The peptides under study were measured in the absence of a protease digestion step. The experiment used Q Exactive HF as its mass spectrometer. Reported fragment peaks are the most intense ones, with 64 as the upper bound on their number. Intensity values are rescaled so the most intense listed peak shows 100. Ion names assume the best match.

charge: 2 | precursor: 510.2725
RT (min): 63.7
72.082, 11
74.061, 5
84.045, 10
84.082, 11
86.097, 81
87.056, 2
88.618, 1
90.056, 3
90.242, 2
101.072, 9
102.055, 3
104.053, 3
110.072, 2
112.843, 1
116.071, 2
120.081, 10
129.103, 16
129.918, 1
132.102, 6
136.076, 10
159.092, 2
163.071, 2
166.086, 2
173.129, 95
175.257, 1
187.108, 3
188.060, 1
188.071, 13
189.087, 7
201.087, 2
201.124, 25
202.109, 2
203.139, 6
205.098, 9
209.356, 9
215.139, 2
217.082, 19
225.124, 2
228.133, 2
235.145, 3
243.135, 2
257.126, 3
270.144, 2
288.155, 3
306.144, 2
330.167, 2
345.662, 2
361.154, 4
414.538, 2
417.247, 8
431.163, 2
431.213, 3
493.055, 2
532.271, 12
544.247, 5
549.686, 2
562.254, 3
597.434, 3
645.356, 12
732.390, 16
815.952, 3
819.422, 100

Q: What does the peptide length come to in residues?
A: A total of 9 residues.

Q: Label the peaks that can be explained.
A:
m/z 84.045: E-H2O immonium
m/z 86.097: L/I immonium
m/z 102.055: E immonium
m/z 132.102: y1
m/z 173.129: a2
m/z 201.124: b2
m/z 243.135: y2-H2O
m/z 270.144: b3-H2O
m/z 288.155: b3
m/z 417.247: y3
m/z 532.271: y4
m/z 645.356: y5
m/z 732.390: y6
m/z 819.422: y7

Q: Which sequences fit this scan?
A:
* SISSIDREL: confident, 99%

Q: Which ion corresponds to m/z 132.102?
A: The signal at m/z 132.102 is annotated y1: the last residue (L), charge 1+.